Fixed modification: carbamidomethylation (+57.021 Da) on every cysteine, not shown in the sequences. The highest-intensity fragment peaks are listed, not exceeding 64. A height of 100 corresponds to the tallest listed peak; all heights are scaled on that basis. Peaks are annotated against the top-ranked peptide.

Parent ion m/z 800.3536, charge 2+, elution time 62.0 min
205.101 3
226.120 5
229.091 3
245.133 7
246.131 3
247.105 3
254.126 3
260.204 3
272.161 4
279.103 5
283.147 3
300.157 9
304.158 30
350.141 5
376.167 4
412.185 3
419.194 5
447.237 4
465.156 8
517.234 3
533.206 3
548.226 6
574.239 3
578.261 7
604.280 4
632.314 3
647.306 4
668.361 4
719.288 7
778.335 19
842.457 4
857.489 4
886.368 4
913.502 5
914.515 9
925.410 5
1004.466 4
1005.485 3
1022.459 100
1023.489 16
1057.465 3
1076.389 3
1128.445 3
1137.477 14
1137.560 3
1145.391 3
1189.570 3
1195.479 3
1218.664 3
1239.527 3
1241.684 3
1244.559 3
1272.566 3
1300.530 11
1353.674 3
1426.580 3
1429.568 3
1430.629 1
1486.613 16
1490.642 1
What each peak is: 272.161 -> a3 | 300.157 -> b3 | 304.158 -> y2 | 376.167 -> int. PFM | 419.194 -> y3 | 465.156 -> int. GEYD | 548.226 -> y4 | 604.280 -> int. PFMVE | 647.306 -> y5 | 778.335 -> y6 | 925.410 -> y7 | 1004.466 -> y8-H2O | 1022.459 -> y8 | 1137.477 -> y9 | 1300.530 -> y10 | 1429.568 -> y11 | 1486.613 -> y12
Suggested sequence: IGEYDPFMVEDER - secure, 99%
Molecular formula: C70H102N16O25S
Error: +0.2 ppm
Share of listed intensity explained: 60%
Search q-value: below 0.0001

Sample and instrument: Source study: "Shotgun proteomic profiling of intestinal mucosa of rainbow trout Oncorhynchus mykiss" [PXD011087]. Sample source (organism): Oncorhynchus mykiss. The sample: material: posterior intestinal mucosa; treatment: Yersinia ruckeri biotype 2 (A7959-11) bath exposure; time: 3 days post exposure; extract: FASP tryptic digest. Peptides were produced with trypsin as the protease. The data come from TripleTOF 5600.